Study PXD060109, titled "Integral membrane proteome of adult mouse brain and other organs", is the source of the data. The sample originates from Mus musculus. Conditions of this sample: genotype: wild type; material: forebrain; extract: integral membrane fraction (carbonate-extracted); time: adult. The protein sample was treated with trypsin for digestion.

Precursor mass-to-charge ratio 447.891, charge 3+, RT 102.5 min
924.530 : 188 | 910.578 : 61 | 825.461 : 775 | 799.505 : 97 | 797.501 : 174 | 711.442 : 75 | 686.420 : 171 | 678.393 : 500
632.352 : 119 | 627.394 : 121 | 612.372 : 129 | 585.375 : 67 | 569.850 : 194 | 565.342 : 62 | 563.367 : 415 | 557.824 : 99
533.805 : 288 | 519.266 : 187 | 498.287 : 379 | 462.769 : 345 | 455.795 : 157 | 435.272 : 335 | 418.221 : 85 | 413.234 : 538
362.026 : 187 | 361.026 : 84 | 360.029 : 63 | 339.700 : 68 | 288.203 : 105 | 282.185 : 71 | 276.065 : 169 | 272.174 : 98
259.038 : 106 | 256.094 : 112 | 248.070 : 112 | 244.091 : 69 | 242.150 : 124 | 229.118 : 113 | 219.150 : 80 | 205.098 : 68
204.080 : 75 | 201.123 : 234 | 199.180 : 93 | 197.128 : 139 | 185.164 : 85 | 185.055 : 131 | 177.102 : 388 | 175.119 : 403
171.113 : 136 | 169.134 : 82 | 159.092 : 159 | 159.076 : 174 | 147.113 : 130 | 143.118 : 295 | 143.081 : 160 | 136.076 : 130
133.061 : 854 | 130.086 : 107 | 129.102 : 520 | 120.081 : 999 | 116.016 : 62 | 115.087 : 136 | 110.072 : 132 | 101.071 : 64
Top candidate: DC[+57.0215]AAVFDKFIR
Reliability: 0.99
Theoretical neutral mass: 1340.6547 Da
Residues the ladder does not order: D1-C2
Annotated peaks: 120.08 F immonium | 825.46 y6 | 413.23 y6^2 | 678.39 y5 | 563.37 y4 | 175.12 y1 | 498.29 y8^2 | 462.77 y7^2 | 435.27 y3 | 143.12 int(AV-28) | 533.81 y9^2 | 924.53 y7 | 276.07 b2 | 143.08 int(AA) | 171.11 int(AV) | 115.09 int(AA-28) | 242.15 int(AAV) | 248.07 a2 | 288.20 y2 | 282.19 y4^2 | 339.70 y5^2